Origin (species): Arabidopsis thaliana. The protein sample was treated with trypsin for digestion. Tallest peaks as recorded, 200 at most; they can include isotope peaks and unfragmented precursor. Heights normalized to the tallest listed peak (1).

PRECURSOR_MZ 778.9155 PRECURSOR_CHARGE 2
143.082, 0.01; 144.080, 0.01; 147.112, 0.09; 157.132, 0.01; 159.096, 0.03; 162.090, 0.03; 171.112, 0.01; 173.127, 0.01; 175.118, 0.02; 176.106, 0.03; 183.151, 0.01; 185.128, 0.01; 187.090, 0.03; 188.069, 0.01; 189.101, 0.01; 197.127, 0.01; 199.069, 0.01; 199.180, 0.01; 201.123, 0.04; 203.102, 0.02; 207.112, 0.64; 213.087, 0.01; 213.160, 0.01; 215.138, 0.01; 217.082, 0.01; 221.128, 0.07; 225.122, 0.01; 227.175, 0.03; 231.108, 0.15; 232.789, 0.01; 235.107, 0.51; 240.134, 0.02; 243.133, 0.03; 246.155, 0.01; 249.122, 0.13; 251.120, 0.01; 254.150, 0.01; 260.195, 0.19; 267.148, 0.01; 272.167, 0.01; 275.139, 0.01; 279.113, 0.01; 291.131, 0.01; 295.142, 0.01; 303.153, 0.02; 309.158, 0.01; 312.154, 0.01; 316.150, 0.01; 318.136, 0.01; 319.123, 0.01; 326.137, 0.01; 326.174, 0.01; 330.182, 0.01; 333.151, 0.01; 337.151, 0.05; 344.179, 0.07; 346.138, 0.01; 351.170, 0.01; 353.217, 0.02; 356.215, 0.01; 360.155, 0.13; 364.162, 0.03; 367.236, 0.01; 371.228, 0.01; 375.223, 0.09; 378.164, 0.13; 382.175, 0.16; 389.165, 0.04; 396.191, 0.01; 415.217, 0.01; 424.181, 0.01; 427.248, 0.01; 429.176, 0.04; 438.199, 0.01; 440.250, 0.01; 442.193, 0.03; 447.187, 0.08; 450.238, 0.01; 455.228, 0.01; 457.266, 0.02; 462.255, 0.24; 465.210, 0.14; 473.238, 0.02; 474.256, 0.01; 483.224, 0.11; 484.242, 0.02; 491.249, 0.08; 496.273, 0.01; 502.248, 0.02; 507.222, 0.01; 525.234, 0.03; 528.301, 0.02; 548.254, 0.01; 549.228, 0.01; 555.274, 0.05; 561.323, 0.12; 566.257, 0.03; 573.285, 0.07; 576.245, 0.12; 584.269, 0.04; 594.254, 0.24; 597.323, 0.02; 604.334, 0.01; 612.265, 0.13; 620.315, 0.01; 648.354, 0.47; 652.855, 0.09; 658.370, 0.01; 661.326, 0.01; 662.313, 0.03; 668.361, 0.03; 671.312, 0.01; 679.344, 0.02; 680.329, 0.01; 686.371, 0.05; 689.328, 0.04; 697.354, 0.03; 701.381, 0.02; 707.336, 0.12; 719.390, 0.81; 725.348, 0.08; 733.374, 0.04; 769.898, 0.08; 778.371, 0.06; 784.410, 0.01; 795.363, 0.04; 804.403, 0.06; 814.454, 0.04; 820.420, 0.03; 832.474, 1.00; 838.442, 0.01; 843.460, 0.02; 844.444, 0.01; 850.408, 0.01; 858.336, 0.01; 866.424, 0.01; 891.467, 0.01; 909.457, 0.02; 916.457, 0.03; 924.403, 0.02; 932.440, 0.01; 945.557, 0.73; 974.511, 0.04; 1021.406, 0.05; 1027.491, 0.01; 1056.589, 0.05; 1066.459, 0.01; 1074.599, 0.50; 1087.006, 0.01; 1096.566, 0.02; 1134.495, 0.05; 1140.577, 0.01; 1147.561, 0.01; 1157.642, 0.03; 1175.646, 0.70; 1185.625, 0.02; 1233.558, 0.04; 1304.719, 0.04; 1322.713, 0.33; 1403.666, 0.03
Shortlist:
  SFFTEIIASVSDIK [0.99]
Molecular formula: C72H113N15O23
Monoisotopic mass: 1555.8134 Da
Precursor mass error: +2.0 ppm
Explained intensity: 79%
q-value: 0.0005
Measured neutral mass: 1555.816 Da
Residues whose order the peaks leave open: S1-F2
Annotation: 832.474 -> y8; 719.390 -> y7; 945.557 -> y9; 1175.646 -> y11; 207.112 -> a2; 235.107 -> b2; 1074.599 -> y10; 648.354 -> y6; 1322.713 -> y12; 462.255 -> y4; 594.254 -> b5-18; 260.195 -> y2; 382.175 -> b3; 465.210 -> b4-18; 612.265 -> b5; 360.155 -> int(FTE-18); 249.122 -> int(FT); 378.164 -> int(FTE); 707.336 -> b6-18; 561.323 -> y5; 483.224 -> b4; 375.223 -> y3; 652.855 -> y12-18^2+; 147.112 -> y1; 491.249 -> int(FTEI); 769.898 -> parent-18^2+; 725.348 -> b6; 344.179 -> int(TEI); 221.128 -> int(FT-28); 1056.589 -> y10-18; 584.269 -> a5; 389.165 -> int(SVSD); 364.162 -> b3-18; 820.420 -> b7-18; 697.354 -> a6; 227.175 -> int(II); 1157.642 -> y11-18; 525.234 -> int(FFTE); 243.133 -> int(EI); 457.266 -> int(TEII); 701.381 -> y7-18; 396.191 -> int(FFT); 415.217 -> int(VSDI); 185.128 -> int(IA); 199.180 -> int(II-28); 215.138 -> int(EI-28); 455.228 -> a4; 295.142 -> int(FF); 316.150 -> int(SDI); 267.148 -> int(FF-28); 356.215 -> int(EII); 371.228 -> int(IASV); 157.132 -> int(IA-28); 225.122 -> int(EI-18)